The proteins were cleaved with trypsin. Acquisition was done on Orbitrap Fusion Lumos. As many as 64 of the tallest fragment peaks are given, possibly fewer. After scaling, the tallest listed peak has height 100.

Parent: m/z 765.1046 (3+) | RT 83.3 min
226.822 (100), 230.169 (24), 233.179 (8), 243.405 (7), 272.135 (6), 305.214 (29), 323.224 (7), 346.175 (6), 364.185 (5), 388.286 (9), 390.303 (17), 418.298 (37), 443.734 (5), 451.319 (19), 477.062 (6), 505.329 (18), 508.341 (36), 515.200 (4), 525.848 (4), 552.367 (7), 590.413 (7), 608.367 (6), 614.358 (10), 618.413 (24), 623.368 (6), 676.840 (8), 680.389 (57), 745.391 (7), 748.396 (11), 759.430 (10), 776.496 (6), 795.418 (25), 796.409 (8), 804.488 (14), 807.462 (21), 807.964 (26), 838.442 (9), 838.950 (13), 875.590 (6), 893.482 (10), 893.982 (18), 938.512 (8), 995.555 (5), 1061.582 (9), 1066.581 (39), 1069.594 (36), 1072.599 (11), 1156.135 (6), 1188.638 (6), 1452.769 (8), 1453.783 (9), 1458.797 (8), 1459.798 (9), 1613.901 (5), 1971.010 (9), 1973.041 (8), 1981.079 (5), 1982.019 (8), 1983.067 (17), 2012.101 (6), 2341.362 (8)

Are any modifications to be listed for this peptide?
Yes. To be listed: a TMTpro tag on the N-terminus, a TMTpro tag on K7, deamidation on N8 and a TMTpro tag on K12.

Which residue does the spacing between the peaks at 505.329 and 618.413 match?
The gap amounts to 113.084; the matching residue is leucine or isoleucine (L/I) at residue mass 113.084.

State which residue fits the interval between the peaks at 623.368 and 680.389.
A gap of 57.021 fits glycine (G), residue mass 57.021.

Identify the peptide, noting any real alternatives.
[+304.2071]-LSLWFDK[+304.2071]N[+0.9840]GDGK[+304.2071], probability 99%

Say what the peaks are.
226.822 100 n/a
230.169 24 n/a
233.179 8 n/a
243.405 7 n/a
272.135 6 n/a
305.214 29 cleaved tag
323.224 7 n/a
346.175 6 n/a
364.185 5 n/a
388.286 9 n/a
390.303 17 a1
418.298 37 b1
443.734 5 n/a
451.319 19 y1
477.062 6 n/a
505.329 18 b2
508.341 36 y2
515.200 4 n/a
525.848 4 n/a
552.367 7 n/a
590.413 7 a3
608.367 6 n/a
614.358 10 y6²⁺
618.413 24 b3
623.368 6 y3
676.840 8 n/a
680.389 57 y4
745.391 7 n/a
748.396 11 n/a
759.430 10 p-NH3³⁺
776.496 6 a4
795.418 25 y5
796.409 8 n/a
804.488 14 b4
807.462 21 b8²⁺
807.964 26 b8²⁺ M+1
838.442 9 y9²⁺
838.950 13 y9²⁺ M+1
875.590 6 n/a
893.482 10 b10²⁺
893.982 18 b10²⁺ M+1
938.512 8 y11²⁺
995.555 5 n/a
1061.582 9 n/a
1066.581 39 b6
1069.594 36 n/a
1072.599 11 n/a
1156.135 6 n/a
1188.638 6 n/a
1452.769 8 n/a
1453.783 9 n/a
1458.797 8 n/a
1459.798 9 n/a
1613.901 5 b8
1971.010 9 n/a
1973.041 8 n/a
1981.079 5 n/a
1982.019 8 n/a
1983.067 17 n/a
2012.101 6 n/a
2341.362 8 n/a

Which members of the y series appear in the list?
y1, y2, y3, y4, y5, y6, y9 and y11.

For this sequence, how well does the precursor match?
The error is -0.7 ppm relative to the theoretical m/z of 765.1051.